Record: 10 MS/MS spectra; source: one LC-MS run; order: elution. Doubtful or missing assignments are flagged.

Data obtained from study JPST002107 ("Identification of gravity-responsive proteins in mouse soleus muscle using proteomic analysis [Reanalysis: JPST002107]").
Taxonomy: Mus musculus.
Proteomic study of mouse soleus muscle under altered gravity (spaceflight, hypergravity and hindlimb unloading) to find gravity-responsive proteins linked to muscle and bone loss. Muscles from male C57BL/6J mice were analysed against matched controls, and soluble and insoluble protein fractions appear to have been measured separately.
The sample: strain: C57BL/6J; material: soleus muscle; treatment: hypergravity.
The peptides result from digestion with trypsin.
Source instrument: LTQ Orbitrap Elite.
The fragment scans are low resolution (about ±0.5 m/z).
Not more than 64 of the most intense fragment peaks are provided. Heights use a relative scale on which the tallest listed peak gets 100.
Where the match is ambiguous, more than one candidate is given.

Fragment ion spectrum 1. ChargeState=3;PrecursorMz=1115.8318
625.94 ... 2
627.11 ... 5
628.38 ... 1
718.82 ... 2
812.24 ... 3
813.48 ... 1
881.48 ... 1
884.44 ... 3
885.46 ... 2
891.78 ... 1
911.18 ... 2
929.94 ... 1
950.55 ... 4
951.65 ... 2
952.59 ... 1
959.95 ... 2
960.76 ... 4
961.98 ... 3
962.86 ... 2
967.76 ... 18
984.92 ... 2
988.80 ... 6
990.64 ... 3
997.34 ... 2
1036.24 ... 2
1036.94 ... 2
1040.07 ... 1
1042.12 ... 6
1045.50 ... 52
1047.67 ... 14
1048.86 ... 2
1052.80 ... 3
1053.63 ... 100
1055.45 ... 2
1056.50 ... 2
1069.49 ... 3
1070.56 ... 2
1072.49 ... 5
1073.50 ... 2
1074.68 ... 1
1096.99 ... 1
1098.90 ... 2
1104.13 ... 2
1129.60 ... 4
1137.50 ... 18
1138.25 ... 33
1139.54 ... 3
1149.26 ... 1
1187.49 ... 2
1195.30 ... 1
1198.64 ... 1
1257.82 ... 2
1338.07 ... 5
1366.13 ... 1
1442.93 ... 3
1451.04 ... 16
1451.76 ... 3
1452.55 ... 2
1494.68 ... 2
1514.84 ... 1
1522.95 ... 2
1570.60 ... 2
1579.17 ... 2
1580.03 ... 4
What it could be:
1) GMP[+15.9949]GSP[+15.9949]GGP[+15.9949]GNDGKPGP[+15.9949]P[+15.9949]GSQGESGRP[+15.9949]GP[+15.9949]PGPSGPR, probability 15%
2) GM[+15.9949]PGSP[+15.9949]GGP[+15.9949]GNDGKP[+15.9949]GPP[+15.9949]GSQGESGRP[+15.9949]GP[+15.9949]PGPSGPR, probability 10%
3) GM[+15.9949]PGSP[+15.9949]GGP[+15.9949]GNDGKPGP[+15.9949]P[+15.9949]GSQGESGRP[+15.9949]GPP[+15.9949]GPSGPR, probability 5%
Precursor neutral mass: 3344.474 Da
Fragment annotation, assuming the first: {"y10": 950.55, "y10 M+1": 951.65, "y31+++ or y20++": 967.76, "y34+++": 1053.63, "b12-NH3": 1055.45, "b12": 1072.49, "b12 M+1": 1073.50, "b13": 1129.60, "y24++": 1137.50, "y31++": 1451.04, "y33++": 1522.95}

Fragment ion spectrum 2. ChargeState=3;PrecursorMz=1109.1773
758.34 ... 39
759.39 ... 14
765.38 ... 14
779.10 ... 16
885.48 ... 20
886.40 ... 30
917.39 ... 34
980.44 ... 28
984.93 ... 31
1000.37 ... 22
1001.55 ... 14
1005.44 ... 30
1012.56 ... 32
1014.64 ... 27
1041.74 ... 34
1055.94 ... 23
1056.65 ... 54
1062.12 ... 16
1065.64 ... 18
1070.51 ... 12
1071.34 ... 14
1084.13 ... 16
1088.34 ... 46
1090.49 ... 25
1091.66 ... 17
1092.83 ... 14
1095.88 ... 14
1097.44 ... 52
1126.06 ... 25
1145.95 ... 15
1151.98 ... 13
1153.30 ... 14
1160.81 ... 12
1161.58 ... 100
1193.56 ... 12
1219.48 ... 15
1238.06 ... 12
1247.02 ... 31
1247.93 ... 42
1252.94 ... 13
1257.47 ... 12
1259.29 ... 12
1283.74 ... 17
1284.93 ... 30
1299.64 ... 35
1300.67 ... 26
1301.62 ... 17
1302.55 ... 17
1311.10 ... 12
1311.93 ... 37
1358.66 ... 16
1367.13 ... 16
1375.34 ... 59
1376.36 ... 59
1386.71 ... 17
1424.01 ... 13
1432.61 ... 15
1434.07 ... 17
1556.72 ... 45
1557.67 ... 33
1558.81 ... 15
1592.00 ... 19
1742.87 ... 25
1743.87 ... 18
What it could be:
1) GFSGLDGAKGDAGPAGPKGEP[+15.9949]GSP[+15.9949]GENGAP[+15.9949]GQMGPR, probability 35%
Precursor neutral mass: 3324.510 Da
Fragment annotation: {"y7": 758.34, "y7 M+1": 759.39, "b20++": 885.48, "y9": 886.40, "y30+++": 917.39, "y20++": 984.93, "y10": 1000.37, "y10 M+1": 1001.55, "b11": 1005.44, "b24++": 1070.51, "y23++": 1097.44, "y27-H2O++": 1238.06, "y27++": 1247.02, "b29++": 1284.93, "y13": 1299.64, "y13 M+1": 1300.67, "y28++": 1311.10, "b16": 1358.66, "y30++": 1375.34, "y14": 1386.71, "y31++": 1432.61, "y16": 1556.72, "y16 M+1": 1557.67, "y18": 1742.87, "y18 M+1": 1743.87}

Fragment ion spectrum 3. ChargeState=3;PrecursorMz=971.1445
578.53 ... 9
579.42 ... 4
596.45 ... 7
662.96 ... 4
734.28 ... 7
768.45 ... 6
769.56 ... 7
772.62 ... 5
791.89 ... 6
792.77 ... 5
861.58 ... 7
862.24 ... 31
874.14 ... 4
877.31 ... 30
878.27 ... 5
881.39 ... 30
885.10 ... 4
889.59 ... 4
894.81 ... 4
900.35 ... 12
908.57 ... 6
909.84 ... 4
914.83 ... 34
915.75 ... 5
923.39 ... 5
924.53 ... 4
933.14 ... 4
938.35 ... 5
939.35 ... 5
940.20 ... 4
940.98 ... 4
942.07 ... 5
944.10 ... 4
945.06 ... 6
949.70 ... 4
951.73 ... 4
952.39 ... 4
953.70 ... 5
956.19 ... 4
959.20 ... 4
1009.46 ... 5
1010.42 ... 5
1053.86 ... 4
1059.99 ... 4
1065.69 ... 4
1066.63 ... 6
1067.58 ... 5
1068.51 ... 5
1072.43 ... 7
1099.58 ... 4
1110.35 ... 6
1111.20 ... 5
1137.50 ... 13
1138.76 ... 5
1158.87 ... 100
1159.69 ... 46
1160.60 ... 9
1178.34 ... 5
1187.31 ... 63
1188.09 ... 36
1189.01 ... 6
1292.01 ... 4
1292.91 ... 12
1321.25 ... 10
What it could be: unidentified
Precursor neutral mass: 2910.412 Da

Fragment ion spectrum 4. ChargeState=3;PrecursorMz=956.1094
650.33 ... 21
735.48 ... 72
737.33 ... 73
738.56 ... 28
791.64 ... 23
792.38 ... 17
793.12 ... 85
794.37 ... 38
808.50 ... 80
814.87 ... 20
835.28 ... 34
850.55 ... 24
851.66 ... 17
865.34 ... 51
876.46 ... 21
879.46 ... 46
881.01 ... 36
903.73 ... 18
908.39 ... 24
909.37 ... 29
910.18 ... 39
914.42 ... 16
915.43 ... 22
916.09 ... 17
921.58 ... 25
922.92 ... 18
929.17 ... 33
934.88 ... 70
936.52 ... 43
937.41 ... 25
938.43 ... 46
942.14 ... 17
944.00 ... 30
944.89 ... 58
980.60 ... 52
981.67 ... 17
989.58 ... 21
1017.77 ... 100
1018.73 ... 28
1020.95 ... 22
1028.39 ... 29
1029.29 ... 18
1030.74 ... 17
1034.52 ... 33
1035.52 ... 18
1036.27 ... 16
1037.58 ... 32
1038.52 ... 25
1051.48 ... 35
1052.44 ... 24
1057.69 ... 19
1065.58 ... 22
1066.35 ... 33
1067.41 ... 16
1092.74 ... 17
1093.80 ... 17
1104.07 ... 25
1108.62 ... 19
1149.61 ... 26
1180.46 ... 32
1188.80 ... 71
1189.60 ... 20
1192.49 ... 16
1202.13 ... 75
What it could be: no peptide assigned
Precursor neutral mass: 2865.306 Da

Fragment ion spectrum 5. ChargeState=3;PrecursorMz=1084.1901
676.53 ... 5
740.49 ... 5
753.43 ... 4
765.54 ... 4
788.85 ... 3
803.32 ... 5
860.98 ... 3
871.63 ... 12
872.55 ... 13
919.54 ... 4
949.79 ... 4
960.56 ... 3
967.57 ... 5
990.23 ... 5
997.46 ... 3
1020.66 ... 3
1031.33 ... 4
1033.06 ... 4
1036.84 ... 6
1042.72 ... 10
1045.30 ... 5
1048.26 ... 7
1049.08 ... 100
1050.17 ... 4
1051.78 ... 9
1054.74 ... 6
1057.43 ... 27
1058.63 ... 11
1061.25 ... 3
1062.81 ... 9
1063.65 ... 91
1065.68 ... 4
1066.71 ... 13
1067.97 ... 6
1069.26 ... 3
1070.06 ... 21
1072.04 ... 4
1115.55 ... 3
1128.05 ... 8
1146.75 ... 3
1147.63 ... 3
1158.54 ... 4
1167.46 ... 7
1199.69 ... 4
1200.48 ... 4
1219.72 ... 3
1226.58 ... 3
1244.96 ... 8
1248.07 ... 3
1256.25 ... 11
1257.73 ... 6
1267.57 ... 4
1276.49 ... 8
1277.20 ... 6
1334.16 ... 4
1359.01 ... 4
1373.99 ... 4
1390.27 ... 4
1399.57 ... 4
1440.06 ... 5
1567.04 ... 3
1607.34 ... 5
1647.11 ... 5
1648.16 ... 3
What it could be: no reliable match
Precursor neutral mass: 3249.548 Da

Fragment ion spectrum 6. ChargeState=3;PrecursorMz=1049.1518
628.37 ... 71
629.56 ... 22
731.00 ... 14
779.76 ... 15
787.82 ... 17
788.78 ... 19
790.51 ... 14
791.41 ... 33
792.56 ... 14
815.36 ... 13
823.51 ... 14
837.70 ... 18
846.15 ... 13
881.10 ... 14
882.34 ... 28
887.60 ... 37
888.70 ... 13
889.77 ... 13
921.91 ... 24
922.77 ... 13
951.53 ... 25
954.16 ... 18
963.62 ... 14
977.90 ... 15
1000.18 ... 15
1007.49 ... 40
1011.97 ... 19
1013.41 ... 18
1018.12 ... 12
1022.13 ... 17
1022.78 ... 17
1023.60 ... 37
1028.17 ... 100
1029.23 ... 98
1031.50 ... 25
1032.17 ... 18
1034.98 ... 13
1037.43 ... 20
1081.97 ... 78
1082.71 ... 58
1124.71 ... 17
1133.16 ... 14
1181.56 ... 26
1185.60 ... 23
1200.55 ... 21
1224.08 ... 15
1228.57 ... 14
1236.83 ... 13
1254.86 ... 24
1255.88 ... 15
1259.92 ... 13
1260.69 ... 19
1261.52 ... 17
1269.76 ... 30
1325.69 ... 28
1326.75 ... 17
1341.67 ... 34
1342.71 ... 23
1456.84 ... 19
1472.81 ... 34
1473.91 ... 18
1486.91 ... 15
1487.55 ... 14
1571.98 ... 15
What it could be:
1) C[+57.0215]DIDIRKDLYAN[-17.0265]NVM[+15.9949]SGGTTMYPGIADR, probability 25%
2) C[+57.0215]DIDIRKDLYANN[-17.0265]VM[+15.9949]SGGTTMYPGIADR, probability 10%
Precursor neutral mass: 3144.434 Da
Fragment annotation, assuming the first: {"y6": 628.37, "y6 M+1": 629.56, "b12++": 731.00, "y7": 791.41, "y7 M+1": 792.56, "b14++": 837.70, "y9": 1023.60, "y10": 1124.71, "y11": 1181.56, "b22++": 1259.92, "y13": 1325.69, "y13 M+1": 1326.75, "y14": 1472.81, "y14 M+1": 1473.91}

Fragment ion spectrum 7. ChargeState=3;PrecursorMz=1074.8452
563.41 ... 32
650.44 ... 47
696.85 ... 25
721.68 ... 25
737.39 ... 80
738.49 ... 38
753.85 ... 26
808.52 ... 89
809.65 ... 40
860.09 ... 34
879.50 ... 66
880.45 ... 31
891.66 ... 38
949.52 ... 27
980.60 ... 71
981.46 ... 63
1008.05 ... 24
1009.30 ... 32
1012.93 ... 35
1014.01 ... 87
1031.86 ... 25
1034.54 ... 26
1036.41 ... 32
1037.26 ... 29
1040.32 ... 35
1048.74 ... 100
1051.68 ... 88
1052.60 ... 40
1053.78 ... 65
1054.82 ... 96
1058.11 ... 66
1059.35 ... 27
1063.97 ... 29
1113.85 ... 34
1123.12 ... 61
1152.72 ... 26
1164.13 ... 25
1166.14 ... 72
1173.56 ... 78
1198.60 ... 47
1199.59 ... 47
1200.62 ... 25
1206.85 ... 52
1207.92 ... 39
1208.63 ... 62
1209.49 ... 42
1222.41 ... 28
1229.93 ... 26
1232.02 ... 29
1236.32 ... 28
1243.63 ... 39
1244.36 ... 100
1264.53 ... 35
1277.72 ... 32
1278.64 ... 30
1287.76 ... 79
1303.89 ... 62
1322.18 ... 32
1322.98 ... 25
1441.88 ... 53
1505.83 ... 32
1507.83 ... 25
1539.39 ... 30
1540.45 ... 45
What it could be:
1) DIK[+57.0215]EKLC[+57.0215]YVALDFENEM[+15.9949]ATAASSSSLEK, probability 10%
2) DIKEK[+57.0215]LC[+57.0215]YVALDFENEM[+15.9949]ATAASSSSLEK, probability 10%
3) D[+57.0215]IKEKLC[+57.0215]YVALDFENEM[+15.9949]ATAASSSSLEK, probability 5%
4) DIKE[+57.0215]KLC[+57.0215]YVALDFENEM[+15.9949]ATAASSSSLEK, probability 5%
Precursor neutral mass: 3221.514 Da
Fragment annotation, assuming the first: {"y5": 563.41, "y6": 650.44, "y14++": 721.68, "y7": 737.39, "y7 M+1": 738.49, "b12++": 753.85, "y8": 808.52, "y8 M+1": 809.65, "y9": 879.50, "y9 M+1": 880.45, "b14++": 891.66, "y10": 980.60, "y19++": 1009.30, "y11-NH3": 1034.54, "y11": 1051.68, "y11 M+1": 1052.60, "y12": 1198.60, "b9": 1206.85, "b9 M+1": 1207.92, "b21++": 1243.63, "b10": 1277.72, "b10 M+1": 1278.64, "y14": 1441.88, "b12": 1505.83}

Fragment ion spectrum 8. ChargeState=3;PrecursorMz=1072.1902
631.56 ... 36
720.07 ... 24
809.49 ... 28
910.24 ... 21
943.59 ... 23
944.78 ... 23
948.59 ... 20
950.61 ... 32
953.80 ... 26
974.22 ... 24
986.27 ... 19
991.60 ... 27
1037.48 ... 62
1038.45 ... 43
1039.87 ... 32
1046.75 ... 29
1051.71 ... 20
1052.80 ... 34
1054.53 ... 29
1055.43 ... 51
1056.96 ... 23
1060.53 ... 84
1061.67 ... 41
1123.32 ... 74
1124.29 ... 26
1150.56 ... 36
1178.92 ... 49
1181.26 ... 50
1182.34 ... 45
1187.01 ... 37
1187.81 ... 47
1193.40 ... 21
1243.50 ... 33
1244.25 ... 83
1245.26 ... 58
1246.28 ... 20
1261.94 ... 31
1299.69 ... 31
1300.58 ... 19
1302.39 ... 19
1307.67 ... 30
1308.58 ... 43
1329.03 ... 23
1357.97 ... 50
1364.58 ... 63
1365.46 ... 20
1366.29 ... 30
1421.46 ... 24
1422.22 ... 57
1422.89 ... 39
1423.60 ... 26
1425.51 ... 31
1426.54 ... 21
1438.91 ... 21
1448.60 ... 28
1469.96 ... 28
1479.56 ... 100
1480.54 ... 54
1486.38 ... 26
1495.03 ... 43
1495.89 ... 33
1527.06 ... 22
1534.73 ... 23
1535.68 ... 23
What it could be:
1) EKNDLQ[+0.9840]LQVQAEAEGLADAEERC[+57.0215]DQLIK, probability 30%
2) EKNDLQLQ[+0.9840]VQAEAEGLADAEERC[+57.0215]DQLIK, probability 20%
3) EKN[+0.9840]DLQLQVQAEAEGLADAEERC[+57.0215]DQLIK, probability 20%
4) EKNDLQLQVQ[+0.9840]AEAEGLADAEERC[+57.0215]DQLIK, probability 10%
Precursor neutral mass: 3213.549 Da
Fragment annotation, assuming the first: {"y10++": 631.56, "y14++": 809.49, "y25+++ or b25+++": 948.59, "y17++": 974.22, "y20++": 1123.32, "y21++": 1187.01, "y22++": 1243.50, "y23++": 1308.58, "b24++": 1357.97, "y24++": 1364.58, "y26++": 1479.56}

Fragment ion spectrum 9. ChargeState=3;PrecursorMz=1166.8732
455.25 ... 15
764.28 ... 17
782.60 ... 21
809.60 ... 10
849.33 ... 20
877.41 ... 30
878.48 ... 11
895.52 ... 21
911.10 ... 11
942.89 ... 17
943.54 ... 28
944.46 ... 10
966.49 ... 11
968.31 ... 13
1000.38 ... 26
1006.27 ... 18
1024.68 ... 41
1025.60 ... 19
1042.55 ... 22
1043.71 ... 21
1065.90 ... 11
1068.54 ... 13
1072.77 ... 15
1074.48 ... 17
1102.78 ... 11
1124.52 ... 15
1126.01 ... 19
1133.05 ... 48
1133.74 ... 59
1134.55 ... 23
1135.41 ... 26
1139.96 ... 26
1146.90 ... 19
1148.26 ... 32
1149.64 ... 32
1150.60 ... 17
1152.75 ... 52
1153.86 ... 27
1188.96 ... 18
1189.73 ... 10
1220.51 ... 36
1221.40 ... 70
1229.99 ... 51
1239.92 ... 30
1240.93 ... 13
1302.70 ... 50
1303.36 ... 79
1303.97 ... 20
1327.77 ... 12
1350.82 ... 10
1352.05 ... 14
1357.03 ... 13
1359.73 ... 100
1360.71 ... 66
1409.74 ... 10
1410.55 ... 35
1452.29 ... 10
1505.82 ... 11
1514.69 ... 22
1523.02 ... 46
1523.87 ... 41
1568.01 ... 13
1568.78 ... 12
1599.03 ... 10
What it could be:
1) FRC[+47.9847]PETLFQPSFIGMESAGIHETTYNSIM[+15.9949]K, probability 35%
Precursor neutral mass: 3497.598 Da
Fragment annotation: {"b3": 455.25, "b6-H2O": 764.28, "y15++": 849.33, "b7-H2O": 877.41, "b7-H2O M+1": 878.48, "b7": 895.52, "y17++": 942.89, "b16++": 966.49, "b8": 1042.55, "b19++": 1074.48, "y23++": 1302.70, "y12 or y25++": 1409.74, "y27++": 1523.02}

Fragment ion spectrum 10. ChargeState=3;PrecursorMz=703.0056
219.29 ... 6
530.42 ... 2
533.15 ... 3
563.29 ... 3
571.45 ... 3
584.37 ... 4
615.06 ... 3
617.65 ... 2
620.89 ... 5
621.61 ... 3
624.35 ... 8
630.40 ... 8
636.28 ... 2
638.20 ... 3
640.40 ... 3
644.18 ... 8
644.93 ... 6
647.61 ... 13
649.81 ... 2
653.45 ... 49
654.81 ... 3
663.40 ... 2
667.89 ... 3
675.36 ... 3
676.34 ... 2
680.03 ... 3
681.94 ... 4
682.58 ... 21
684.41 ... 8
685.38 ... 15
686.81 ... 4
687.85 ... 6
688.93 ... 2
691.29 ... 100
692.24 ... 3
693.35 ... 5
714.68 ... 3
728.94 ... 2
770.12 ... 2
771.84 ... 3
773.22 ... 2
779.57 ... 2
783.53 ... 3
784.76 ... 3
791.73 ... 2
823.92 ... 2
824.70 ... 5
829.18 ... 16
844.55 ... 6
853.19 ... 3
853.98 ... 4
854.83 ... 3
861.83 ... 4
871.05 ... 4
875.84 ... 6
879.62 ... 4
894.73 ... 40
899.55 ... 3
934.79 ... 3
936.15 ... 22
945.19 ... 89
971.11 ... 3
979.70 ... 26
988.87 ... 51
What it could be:
1) YKAISEELDH[+57.0215]ALNDMTSI, probability 20%
2) YKAISEELD[+57.0215]HALNDMTSI, probability 15%
3) YKAISEE[+57.0215]LDHALNDMTSI, probability 10%
4) [+57.0215]-YKAISEELDHALNDMTSI, probability 10%
Precursor neutral mass: 2105.995 Da
Fragment annotation, assuming the first: {"b5": 563.29, "b16+++": 630.40, "y11++": 644.18, "b6-NH3": 675.36, "b14++": 829.18, "b15++": 894.73, "b16-H2O++": 936.15, "b16++": 945.19, "b17-H2O++": 979.70, "b17++": 988.87}